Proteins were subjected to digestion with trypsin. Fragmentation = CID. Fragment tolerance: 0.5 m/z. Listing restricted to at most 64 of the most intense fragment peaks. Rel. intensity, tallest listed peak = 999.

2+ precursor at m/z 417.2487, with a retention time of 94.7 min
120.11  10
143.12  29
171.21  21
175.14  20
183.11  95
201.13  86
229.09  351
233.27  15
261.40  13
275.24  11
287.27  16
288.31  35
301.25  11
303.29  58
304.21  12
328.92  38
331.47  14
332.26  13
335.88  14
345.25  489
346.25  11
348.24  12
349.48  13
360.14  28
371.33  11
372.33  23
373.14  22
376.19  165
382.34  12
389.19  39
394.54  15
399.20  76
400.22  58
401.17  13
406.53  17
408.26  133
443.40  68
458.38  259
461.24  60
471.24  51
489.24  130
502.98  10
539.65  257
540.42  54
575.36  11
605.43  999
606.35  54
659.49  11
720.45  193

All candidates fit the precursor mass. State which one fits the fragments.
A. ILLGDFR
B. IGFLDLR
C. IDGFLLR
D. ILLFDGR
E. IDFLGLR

Answer: E

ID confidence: firm
Fragment annotation: y2 +LR (288.31) | y3 +G (345.25) | y4 +L (458.38) | y5 +F (605.43) | y5^2 (303.29) | y6 +D (720.45) | b2 +ID (229.09) | b3 +F (376.19) | b4 +L (489.24) | b4-18 (471.24) | a2 (201.13) | a4 (461.24) | precursor-18^2 (408.26) | y5+i (606.35)